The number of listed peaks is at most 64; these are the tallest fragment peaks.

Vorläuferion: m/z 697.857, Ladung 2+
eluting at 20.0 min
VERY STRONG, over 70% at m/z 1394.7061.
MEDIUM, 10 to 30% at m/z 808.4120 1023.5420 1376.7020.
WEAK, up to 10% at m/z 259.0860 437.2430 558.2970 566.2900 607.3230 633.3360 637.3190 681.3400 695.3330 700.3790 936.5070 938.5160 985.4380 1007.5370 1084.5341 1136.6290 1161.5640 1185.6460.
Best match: EEISKLEERVY - high
Modifications: none; Formula: C61H99N15O22; Matched intensity: 81%; Backbone bonds with an ion: 9 of 10; Precursor neutral mass: 1393.699 Da; Residues the ladder does not order: R9-V10
Matched peaks:
- 437.2430: y3+
- 566.2900: y4+
- 695.3330: y5+
- 808.4120: y6+
- 936.5070: y7+
- 1023.5420: y8+
- 1136.6290: y9+
- 633.3360: y10++
- 259.0860: b2+
- 700.3790: b6+
- 607.3230: b10++
- 1394.7061: p+

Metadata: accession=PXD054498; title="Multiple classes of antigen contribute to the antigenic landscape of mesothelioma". Taxon: Homo sapiens. The peptides were analyzed without enzymatic digestion. MS instrument: Bruker Daltonics timsTOF series.